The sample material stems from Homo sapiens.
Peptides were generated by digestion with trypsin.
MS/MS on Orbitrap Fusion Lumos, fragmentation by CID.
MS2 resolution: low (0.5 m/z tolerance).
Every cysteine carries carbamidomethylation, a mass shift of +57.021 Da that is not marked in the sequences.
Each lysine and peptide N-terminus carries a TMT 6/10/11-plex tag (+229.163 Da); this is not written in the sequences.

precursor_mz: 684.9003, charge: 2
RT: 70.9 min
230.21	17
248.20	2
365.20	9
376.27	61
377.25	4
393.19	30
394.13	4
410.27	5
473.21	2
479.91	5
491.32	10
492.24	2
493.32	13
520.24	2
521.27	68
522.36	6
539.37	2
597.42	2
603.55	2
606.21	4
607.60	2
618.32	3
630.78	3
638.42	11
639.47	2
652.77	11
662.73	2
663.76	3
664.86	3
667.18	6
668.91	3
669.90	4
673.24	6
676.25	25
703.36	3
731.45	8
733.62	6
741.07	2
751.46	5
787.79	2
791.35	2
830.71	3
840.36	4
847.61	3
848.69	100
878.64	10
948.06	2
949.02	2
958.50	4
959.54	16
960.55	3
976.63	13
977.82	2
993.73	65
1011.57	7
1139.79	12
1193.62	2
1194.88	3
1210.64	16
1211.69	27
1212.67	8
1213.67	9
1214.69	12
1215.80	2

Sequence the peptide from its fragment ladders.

The neutral mass is 1367.786 Da for the 2+ precursor at m/z 684.9003.

y-ion ladder, read starting at the C-terminus, from H2O plus a proton (19.018):
y1 376.27: +357.25 = K(+229.16)
y2 491.32: +115.05 = D
y3 638.42: +147.10 = F
y4 751.46: +113.04 = L/I
y5 848.69: +97.23 = P
y6 976.63: +127.94 = Q
Whole peptide (MH+) minus the last y ion: 392.16 = Y with the terminal +229.16

Beginning at a proton (1.007), read the b ions from the N-terminus:
b1 393.19: +392.18 = Y with the terminal +229.16
b2 521.27: +128.08 = Q
b3 618.32: +97.05 = P
b4 731.45: +113.13 = L/I
b5 878.64: +147.19 = F
b6 993.73: +115.09 = D
Interval from the last b ion to the full peptide (MH+ less H2O): 357.05 = K(+229.16)

The matched peptide reads YQPLFDK and has a calculated mass of 1367.785 Da. The steps do not tell L from I, so the letters chosen there are not shown by the ladders.

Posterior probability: 99%
Interpreted peaks:
- 848.69: y5
- 521.27: b2
- 993.73: b6
- 376.27: y1
- 393.19: b1
- 676.25: p-H2O^2
- 959.54: y6-NH3
- 976.63: y6
- 493.32: a2
- 638.42: y3
- 491.32: y2
- 878.64: b5
- 365.20: a1
- 731.45: b4
- 733.62: y4-H2O
- 522.36: b2 13C
- 751.46: y4
- 958.50: y6-H2O
- 377.25: y1 13C
- 394.13: b1 13C
- 618.32: b3
- 960.55: y6-NH3 13C
- 977.82: y6 13C
- 492.24: y2 13C
- 639.47: y3 13C